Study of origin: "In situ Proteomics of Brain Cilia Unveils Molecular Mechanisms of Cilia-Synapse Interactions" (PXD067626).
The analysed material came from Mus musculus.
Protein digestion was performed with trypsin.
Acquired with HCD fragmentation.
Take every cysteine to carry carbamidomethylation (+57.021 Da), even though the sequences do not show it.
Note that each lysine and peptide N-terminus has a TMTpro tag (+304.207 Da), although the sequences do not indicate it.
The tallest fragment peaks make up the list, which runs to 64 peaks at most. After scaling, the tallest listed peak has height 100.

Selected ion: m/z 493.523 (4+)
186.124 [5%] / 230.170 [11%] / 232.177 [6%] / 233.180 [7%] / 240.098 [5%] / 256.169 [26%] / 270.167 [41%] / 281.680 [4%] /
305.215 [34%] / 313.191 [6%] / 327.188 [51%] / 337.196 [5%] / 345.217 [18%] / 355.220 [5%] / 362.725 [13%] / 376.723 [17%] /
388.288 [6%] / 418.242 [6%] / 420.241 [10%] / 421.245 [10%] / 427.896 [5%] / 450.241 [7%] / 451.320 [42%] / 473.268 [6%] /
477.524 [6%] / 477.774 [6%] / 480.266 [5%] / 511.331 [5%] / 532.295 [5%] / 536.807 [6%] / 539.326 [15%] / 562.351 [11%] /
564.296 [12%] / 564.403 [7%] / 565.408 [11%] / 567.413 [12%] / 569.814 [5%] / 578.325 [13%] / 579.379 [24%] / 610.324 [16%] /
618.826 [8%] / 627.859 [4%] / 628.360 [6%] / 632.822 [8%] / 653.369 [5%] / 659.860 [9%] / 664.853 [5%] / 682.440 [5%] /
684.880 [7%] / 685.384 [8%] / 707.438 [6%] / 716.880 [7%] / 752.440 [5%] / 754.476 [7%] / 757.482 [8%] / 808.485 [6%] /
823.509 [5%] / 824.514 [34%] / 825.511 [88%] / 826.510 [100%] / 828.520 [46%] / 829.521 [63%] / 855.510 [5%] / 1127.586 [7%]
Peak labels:
y1	451.320
y2	579.379
y3	707.438
y5^2	480.266
y6^2	536.807
y7^2	610.324
y8^2	659.860
y9^2	716.880
b2	539.326
b2^2	270.167
b3	653.369
b3^2	327.188
b4	752.440
b4^2	376.723
b5^2	450.241
b7	1127.586
b7^2	564.296
b8^2	632.822
y2-NH3	562.351
y2-NH3^2	281.680
y7-CH4SO^2	578.325
y8-CH4SO^2	627.859
y9-CH4SO^2	684.880
a2	511.331
p-CH4SO^4	477.524
cleaved tag	305.215
p-CH4SO^4 iso1	477.774
y8-CH4SO^2 iso1	628.360
y9-CH4SO^2 iso1	685.384
Matches:
#1 PHNVM[Oxidation]IDHQQK (0.99)
Modifications: oxidation on M5; Elemental formula: C73[13C]14H141N21[15N]4O24S; Calculated monoisotopic mass: 1970.0653 Da; Intensity explained: 41%; Backbone bonds with an ion: 9 of 10; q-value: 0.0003; Protein: Casein kinase II subunit alpha' (Csnk2a2, O54833); Species: Mus musculus; Precursor neutral mass: 1970.063 Da; Order taken from the database: P1-H2